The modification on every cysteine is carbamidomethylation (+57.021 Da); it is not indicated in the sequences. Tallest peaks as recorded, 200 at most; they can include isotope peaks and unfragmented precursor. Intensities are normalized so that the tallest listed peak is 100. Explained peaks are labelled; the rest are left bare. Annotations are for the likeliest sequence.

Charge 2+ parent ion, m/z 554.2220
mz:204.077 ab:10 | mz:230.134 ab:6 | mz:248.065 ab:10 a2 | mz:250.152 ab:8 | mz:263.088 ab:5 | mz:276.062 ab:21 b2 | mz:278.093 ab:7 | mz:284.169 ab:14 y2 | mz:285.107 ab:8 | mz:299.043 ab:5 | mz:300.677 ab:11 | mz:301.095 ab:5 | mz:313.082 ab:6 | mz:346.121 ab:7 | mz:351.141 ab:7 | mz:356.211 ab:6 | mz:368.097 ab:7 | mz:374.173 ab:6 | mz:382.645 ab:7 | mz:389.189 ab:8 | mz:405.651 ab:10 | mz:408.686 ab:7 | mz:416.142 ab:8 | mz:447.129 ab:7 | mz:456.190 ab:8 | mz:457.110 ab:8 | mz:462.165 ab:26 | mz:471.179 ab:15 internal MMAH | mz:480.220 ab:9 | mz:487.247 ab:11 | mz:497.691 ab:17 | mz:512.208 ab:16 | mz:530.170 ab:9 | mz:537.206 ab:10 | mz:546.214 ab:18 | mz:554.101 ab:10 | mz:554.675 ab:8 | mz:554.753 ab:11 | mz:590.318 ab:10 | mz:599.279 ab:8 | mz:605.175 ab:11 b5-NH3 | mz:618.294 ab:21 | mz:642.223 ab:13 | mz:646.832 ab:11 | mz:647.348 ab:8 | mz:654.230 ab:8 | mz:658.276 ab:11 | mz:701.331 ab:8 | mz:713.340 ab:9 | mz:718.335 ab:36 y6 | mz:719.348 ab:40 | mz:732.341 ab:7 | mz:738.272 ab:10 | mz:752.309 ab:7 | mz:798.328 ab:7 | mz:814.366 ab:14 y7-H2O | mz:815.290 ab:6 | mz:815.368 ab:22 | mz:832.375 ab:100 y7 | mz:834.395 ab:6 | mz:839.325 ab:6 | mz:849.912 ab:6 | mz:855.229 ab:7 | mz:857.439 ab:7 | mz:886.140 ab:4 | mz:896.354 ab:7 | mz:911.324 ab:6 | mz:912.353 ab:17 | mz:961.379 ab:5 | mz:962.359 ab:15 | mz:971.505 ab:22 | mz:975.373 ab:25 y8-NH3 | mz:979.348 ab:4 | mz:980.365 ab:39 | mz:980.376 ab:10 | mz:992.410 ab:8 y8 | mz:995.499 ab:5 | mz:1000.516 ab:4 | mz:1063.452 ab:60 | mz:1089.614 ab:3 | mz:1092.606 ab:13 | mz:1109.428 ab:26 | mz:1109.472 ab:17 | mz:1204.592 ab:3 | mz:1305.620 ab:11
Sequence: DCNTMMAHK
Probability correct: 98%
Monoisotopic mass: 1106.4307 Da
Mass error: -1.1 ppm
Share of listed intensity explained: 24%
Backbone bonds with an ion: 4 of 8
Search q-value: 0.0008
Protein match: Inactive ribonuclease-like protein 10 (Rnase10, Q9D5A9)
Species: Mus musculus
Measured neutral mass: 1106.429 Da
Order taken from the database: T4-A7, H8-K9

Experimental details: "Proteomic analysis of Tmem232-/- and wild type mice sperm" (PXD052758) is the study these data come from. The analysed material came from Mus musculus. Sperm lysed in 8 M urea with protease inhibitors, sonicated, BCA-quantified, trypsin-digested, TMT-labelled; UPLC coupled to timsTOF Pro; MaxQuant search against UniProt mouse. Sample details: material: sperm from caudal epididymis; time: 8 weeks old; multiplexed genotypes: Tmem232 knockout and wild type. The peptides come from proteins digested with trypsin. MS/MS acquired on timsTOF Pro. The software merged each recognised isotope cluster into one peak at charge 1.